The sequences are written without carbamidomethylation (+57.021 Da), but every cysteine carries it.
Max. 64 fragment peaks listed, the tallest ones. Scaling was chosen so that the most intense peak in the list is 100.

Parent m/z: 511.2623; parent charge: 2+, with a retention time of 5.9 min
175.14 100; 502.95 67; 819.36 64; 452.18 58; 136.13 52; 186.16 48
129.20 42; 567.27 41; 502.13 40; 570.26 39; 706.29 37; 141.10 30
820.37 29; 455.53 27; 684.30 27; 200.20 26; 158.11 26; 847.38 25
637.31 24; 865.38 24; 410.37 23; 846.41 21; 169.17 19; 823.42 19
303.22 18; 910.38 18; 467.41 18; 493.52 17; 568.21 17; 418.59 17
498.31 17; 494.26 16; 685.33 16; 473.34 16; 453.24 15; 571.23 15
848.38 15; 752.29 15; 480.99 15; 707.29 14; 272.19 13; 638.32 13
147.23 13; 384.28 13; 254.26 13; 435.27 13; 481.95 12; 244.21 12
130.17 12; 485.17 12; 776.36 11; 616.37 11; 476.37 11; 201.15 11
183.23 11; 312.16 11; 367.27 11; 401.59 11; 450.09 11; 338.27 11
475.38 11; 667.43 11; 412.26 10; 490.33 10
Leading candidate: ANLRDNYR (secure, 99%)
Formula: C42H68N16O14 | Calculated mass: 1020.5101 Da | Mass error: -0.0 ppm | Bonds covered: 5 of 7 | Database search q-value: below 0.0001 | Protein: Maltoporin (lamB, Q8X5W7) | Species: Escherichia coli | Precursor neutral mass: 1020.510 Da
Peaks accounted for: 175.14 -> y_1, 819.36 -> y_6-NH3 or a_7, 452.18 -> y_3, 136.13 -> immonium Y, 186.16 -> b_2, 567.27 -> y_4, 502.13 -> prec-H2O 2+, 570.26 -> b_5, 706.29 -> y_5-NH3, 684.30 -> b_6, 158.11 -> a_2 or y_1-NH3, 847.38 -> b_7, 568.21 -> y_4 iso1, 453.24 -> y_3 iso1, 571.23 -> b_5 iso1, 848.38 -> b_7 iso1, 707.29 -> y_5-NH3 iso1, 338.27 -> y_2

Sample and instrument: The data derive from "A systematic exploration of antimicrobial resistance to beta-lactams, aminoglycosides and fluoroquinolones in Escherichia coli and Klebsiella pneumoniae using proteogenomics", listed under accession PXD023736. Biological source: Escherichia coli. Clinical Escherichia coli and Klebsiella pneumoniae isolates were profiled by whole genome sequencing, broth microdilution susceptibility testing and shotgun proteomics to see which antimicrobial resistance proteins can be detected by LC-MS/MS and explain resistance to beta-lactams, aminoglycosides and fluoroquinolones. Protein abundances, including porins, were compared between resistant and susceptible isolates. Experimental condition: material: cell pellet; medium: Mueller-Hinton II broth; time: overnight culture. Digestion: trypsin. Acquisition details: instrument Orbitrap Fusion Lumos, fragmentation HCD. Fragment masses are of low resolution, good to about 0.5 m/z.